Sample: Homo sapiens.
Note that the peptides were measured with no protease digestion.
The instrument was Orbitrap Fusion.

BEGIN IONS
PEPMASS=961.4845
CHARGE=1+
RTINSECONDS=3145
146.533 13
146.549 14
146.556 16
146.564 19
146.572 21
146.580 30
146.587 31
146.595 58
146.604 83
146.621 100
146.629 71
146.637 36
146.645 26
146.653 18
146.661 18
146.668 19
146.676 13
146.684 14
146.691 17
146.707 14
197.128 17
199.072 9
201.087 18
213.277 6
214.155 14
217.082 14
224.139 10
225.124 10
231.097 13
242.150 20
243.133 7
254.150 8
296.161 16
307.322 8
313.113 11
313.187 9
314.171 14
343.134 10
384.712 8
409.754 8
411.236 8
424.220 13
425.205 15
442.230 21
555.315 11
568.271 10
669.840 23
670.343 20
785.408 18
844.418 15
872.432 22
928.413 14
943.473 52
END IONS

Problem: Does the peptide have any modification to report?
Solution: No modifications to list.

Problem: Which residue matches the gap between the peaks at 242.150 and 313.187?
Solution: With a residue mass of 71.037, alanine (A) matches the gap of 71.037.

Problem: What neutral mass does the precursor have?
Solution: Subtract 1.00728 from the m/z and multiply the result by 1: 960.477 Da.

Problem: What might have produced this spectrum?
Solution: QLAEITESA
Confidence in the match: 98%
Also possible: none found

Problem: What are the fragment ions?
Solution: 943.473 [precursor-H2O] | 872.432 [b_8] | 442.230 [b_4] | 242.150 [b_2] | 785.408 [b_7] | 425.205 [b_4-NH3] | 214.155 [a_2] | 424.220 [b_4-H2O] | 555.315 [b_5] | 313.187 [b_3]